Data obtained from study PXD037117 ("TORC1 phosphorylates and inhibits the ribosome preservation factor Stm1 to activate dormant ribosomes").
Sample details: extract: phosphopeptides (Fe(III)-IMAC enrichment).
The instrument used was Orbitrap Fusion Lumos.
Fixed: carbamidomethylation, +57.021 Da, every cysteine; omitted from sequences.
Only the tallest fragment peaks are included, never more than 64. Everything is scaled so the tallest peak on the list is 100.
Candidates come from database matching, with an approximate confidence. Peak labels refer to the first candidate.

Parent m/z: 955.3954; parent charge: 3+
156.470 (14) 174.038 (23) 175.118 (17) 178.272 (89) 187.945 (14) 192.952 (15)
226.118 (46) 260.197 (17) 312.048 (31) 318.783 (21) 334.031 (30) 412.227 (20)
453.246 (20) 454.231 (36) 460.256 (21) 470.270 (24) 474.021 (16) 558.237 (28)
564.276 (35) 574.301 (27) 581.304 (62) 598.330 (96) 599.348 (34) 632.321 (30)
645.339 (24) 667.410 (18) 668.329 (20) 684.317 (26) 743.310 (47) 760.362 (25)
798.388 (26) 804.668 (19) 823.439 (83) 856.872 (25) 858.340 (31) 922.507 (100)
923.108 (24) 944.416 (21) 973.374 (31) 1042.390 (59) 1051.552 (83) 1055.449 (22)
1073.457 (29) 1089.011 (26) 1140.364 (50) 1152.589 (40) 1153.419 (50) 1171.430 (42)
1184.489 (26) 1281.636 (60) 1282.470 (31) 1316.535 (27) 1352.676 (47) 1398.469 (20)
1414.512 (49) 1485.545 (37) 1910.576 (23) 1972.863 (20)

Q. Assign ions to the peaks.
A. 260.20 y2 +IK, 558.24 y4 +S(+79.97)M, 743.31 y6 +AN, 858.34 y7 +D, 973.37 y8 +D, 1140.36 y9 +S(+79.97), 1398.47 y11 +EE, 470.27 b4, 598.33 b5 +Q, 823.44 b7 +PQ, 412.23 b7²⁺, 922.51 b8 +V, 1051.55 b9 +E, 1152.59 b10 +T, 1281.64 b11 +E, 1352.68 b12 +A, 798.39 b14²⁺ +NE, 460.26 y4-H3PO4, 574.30 y5-H3PO4, 645.34 y6-H3PO4, 760.36 y7-H3PO4, 1042.39 y9-H3PO4, 1171.43 y10-H3PO4, 1414.51 y12-H3PO4, 1485.55 y13-H3PO4, 453.25 b4-NH3, 581.30 b5-NH3, 632.32 b11-H2O²⁺, 668.33 b12-NH3²⁺, 226.12 int QP, 454.23 int PQVE, 684.32 int PQVETE

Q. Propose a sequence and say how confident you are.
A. KLNNQPQVETEANEES(+79.97)DDANS(+79.97)MIK - high

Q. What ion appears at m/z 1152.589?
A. The peak at m/z 1152.589 comes from b10, that is, the first 10 residues (KLNNQPQVET), charge 1+.